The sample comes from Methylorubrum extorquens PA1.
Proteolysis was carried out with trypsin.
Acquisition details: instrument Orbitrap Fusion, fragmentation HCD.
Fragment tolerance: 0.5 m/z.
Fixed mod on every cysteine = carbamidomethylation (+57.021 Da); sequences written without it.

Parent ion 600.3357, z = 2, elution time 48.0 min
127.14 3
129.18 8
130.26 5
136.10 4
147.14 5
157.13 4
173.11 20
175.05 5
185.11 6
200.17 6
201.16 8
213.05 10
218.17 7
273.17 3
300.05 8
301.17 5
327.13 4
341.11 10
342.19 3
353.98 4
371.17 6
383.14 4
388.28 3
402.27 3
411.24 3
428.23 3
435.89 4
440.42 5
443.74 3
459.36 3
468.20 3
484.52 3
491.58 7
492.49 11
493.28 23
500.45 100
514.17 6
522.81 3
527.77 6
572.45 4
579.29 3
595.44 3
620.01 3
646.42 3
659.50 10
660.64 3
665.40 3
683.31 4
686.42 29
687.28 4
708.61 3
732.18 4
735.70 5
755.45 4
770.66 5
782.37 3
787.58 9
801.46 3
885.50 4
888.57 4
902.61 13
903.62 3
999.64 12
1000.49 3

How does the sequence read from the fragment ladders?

Precursor at m/z 600.3357 and 2+, hence neutral mass 1198.657 Da.

y series, reading in from the C-terminus, initial value water plus a proton (19.018):
y1 147.14: +128.12 = K/Q
y2 218.17: +71.03 = A
y4 388.28: +170.11 = a gap, perhaps A + V, or G + L/I
y5 459.36: +71.08 = A
y6 572.45: +113.09 = L/I
y7 659.50: +87.05 = S
y8 787.58: +128.08 = K/Q
y9 902.61: +115.03 = D
y10 999.64: +97.03 = P
Delta mass, final y ion to intact peptide (MH+): 200.02 = a gap, perhaps A + E, or L/I + S, or T + V

So far the sequence reads (200.02 Da)PD(K/Q)SLA(170.11 Da)A(K/Q), with masses in place of the unread parts. L = Leu or Ile.

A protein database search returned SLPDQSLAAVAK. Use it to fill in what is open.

Gap 200.02 -> SL (200.116)
Gap 170.11 -> AV (170.106)
Calculated mass 1198.656 Da; observed 1198.657 Da.

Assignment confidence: 0.99
Peaks accounted for: 129.18 (y1-H2O), 147.14 (y1), 173.11 (a2), 200.17 (y2-H2O), 218.17 (y2), 388.28 (y4), 459.36 (y5), 500.45 (y10++), 572.45 (y6), 659.50 (y7), 660.64 (y7 isotope), 787.58 (y8), 885.50 (y9-NH3), 902.61 (y9), 903.62 (y9 isotope), 999.64 (y10), 1000.49 (y10 isotope)